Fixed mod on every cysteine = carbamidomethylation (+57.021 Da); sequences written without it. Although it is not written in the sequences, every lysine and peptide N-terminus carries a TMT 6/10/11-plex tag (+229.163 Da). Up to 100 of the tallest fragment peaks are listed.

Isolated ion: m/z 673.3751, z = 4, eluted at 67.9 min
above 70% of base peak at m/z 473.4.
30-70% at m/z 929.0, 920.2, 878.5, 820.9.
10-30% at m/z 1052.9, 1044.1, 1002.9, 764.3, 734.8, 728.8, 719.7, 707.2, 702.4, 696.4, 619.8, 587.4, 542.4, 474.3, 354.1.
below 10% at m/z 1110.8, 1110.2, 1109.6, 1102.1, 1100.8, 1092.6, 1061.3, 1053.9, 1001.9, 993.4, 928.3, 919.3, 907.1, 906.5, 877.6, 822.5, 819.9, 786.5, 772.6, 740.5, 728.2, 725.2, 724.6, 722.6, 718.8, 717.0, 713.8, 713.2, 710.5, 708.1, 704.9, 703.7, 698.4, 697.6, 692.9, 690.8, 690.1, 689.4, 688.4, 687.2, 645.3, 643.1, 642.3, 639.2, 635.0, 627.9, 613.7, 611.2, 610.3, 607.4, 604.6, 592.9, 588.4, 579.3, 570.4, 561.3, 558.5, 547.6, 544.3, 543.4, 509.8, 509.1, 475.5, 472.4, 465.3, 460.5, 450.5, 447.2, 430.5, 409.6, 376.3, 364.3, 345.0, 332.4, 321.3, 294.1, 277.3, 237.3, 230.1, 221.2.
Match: SIGGELIERVENIDTFTNPK
Posterior probability: 0.99
PTMs: only the fixed ones
Molecular formula: C113[13C]8H198N28[15N]2O38
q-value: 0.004
Precursor neutral mass: 2689.471 Da
Order not shown by the fragments: S1-E11, T15-F16
Explained peaks: 376.3 y1 | 473.4 y2 | 587.4 y3 | 688.4 y4 | 707.2 b11++ | 764.3 b12++ | 820.9 b13++ | 878.5 b14++ | 1052.9 b17++ | 1109.6 b18++ | 474.3 y2 M+1 | 588.4 y3 M+1 | 689.4 y4 M+1

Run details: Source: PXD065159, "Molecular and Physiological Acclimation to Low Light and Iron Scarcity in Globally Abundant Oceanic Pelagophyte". The sample material stems from Pelagomonas calceolata. Experimental condition: strain: CCMP1756; material: cells; medium: Aquil synthetic seawater; mixed conditions: iron replete, deplete and resupply at high and low light, day and night, plus pooled reference; fraction: 9. The protease here was trypsin. Fragmentation was carried out by CID, with LTQ Orbitrap Velos as the instrument. Fragment tolerance: 0.5 m/z.